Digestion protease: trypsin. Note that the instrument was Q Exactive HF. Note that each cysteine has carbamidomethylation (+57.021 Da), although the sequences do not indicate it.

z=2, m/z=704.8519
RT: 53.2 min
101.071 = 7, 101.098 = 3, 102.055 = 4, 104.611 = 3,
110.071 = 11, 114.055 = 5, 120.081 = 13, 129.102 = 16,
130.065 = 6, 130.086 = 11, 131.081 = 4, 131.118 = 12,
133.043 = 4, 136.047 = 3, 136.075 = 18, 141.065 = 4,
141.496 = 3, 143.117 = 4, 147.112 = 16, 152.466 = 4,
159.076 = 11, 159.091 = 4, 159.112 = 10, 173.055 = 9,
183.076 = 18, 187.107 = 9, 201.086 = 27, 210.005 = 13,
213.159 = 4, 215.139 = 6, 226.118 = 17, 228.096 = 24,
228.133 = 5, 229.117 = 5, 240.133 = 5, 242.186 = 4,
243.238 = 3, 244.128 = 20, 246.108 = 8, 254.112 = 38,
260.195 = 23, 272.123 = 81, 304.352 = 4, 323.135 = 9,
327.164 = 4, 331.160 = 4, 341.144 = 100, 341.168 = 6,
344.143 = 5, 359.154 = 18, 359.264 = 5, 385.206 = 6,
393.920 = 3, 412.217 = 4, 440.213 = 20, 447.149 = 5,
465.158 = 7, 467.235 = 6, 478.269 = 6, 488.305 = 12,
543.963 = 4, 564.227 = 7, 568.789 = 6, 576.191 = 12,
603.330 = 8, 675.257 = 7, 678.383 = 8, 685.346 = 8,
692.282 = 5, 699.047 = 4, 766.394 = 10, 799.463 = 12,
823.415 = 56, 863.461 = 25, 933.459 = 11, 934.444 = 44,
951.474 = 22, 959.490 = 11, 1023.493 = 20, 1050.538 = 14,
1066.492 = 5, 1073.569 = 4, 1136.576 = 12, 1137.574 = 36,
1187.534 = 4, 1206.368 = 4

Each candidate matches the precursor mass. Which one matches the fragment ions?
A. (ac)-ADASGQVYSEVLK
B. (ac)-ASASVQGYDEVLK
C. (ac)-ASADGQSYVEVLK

B, namely (ac)-ASASVQGYDEVLK. Matched b and y ions: 5 for A, 14 for B and 8 for C.

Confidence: almost certain, 99%
Fragment assignments: 101.071 [immonium Q], 102.055 [immonium E], 114.055 [b1], 129.102 [y1-H2O], 130.086 [y1-NH3], 131.081 [internal-SA-CO], 136.075 [immonium Y], 141.065 [internal-SA-H2O], 147.112 [y1], 159.076 [internal-SA], 159.112 [internal-SV-CO], 183.076 [b2-H2O], 187.107 [internal-SV], 201.086 [b2], 213.159 [internal-VL], 228.096 [internal-SAS-H2O], 228.133 [internal-VQ], 229.117 [internal-EV], 242.186 [y2-H2O], 244.128 [a3], 246.108 [internal-SAS], 254.112 [b3-H2O], 260.195 [y2], 272.123 [b3], 331.160 [a4], 341.144 [b4-H2O], 344.143 [internal-DEV], 359.154 [b4], 359.264 [y3], 440.213 [b5-H2O], 465.158 [internal-GYDE], 467.235 [y8-H2O(2+)], 488.305 [y4], 603.330 [y5], 766.394 [y6], 823.415 [y7], 933.459 [y8-H2O], 934.444 [y8-NH3], 951.474 [y8], 1050.538 [y9], 1137.574 [y10]